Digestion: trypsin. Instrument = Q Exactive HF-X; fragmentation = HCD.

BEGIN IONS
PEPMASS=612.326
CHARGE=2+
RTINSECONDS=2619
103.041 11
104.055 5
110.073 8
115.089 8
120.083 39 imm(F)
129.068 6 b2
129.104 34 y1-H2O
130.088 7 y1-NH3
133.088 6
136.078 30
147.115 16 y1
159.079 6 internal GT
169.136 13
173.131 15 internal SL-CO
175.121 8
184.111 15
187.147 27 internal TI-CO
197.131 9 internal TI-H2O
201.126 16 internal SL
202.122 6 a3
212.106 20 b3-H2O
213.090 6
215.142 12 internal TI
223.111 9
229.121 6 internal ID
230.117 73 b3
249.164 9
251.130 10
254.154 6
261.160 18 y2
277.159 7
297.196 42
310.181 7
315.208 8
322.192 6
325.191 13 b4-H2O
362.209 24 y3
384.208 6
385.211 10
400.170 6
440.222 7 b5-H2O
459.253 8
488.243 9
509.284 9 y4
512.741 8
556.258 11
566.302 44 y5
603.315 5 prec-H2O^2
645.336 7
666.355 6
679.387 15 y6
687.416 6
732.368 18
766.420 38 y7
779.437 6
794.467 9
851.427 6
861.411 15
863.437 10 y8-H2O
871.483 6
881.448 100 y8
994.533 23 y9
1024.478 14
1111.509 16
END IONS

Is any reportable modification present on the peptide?
None to report.

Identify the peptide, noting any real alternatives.
AGTIDSLGFTNK - secure

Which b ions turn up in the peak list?
b2 and b3.

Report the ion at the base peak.
Peak at m/z 881.448, assigned y8: the last 8 residues (DSLGFTNK), charge 1+.